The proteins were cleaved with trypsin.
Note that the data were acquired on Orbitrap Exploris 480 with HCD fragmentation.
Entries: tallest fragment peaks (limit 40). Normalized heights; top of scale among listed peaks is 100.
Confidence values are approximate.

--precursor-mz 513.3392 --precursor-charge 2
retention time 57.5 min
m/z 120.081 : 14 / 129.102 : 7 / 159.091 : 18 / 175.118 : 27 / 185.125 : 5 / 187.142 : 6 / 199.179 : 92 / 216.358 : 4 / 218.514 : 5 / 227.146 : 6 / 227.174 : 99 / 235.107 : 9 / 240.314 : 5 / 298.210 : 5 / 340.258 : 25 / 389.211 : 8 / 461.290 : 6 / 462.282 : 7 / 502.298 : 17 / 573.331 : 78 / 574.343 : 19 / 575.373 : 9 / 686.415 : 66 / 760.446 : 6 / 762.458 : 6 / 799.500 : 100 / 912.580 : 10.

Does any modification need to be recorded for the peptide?
No, none to report.

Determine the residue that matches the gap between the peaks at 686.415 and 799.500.
With a residue mass of 113.084, leucine or isoleucine (L/I) matches the gap of 113.085.

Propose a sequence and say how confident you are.
ILLIALVDR - 99%

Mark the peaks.
| m/z | ion |
|---|---|
| 175.118 | y1 +R |
| 389.211 | y3 +VD |
| 502.298 | y4 +L |
| 573.331 | y5 +A |
| 686.415 | y6 +I |
| 799.500 | y7 +L |
| 912.580 | y8 +L |
| 227.174 | b2 +IL |
| 340.258 | b3 +L |
| 199.179 | a2 |
| 185.125 | int(IA) |
| 298.210 | int(LIA) |

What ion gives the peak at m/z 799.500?
The peak at m/z 799.500 is y7: the last 7 residues (LIALVDR), charge 1+.

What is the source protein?
Vacuolar protein sorting-associated protein 35 (F59G1.3, A1X3T7), residues 318 to 326 (other genes whose proteins hold it: 1).